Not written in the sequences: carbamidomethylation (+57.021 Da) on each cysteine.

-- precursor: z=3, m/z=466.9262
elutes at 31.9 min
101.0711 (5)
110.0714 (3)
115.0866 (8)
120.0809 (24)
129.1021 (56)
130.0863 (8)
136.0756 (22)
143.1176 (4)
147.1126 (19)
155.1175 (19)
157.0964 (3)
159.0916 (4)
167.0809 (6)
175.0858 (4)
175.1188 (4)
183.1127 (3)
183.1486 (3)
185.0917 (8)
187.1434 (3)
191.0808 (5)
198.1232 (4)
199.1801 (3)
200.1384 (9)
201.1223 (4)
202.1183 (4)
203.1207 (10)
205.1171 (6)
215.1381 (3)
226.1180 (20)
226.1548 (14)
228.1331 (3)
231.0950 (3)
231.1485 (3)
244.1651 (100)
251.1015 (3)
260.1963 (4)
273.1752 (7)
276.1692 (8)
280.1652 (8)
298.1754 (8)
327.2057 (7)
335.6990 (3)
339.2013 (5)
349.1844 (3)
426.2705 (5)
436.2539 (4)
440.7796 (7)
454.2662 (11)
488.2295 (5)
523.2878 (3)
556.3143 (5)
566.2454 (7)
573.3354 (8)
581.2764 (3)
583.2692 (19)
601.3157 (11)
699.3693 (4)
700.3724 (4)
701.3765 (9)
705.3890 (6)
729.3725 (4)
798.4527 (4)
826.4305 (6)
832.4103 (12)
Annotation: 147.1126: y1, 244.1651: y2, 488.2295: y4, 601.3157: y5, 729.3725: y6, 826.4305: y7, 276.1692: b2, 573.3354: b5, 335.6990: b6^2, 798.4527: b7, 129.1021: y1-H2O, 130.0863: y1-NH3, 226.1548: y2-H2O, 556.3143: b5-NH3, 280.1652: internal PSL-H2O, 298.1754: internal PSL, 339.2013: internal LPQ, 426.2705: internal KPSL, 523.2878: internal PSLPQ, 583.2692: internal PQIED, 101.0711: imm Q, 120.0809: imm F
Peptide call: FKPSLPQIEDPK
Certainty: very high, 99%
Modified residues: none | Calculated monoisotopic mass: 1397.7555 Da | Backbone bonds with an ion: 7 of 11 | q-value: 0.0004 | Precursor neutral mass: 1397.757 Da | Order not shown by the fragments: F1-K2, P3-L5, E9-D10

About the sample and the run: Sample species: Arabidopsis thaliana. Recorded for this sample: material: anthers; time: flower stage 12-15; genotype: wild type; extract: anti-FLAG immunoprecipitation. Digestion of the proteins employed trypsin. These are HCD spectra acquired on LTQ.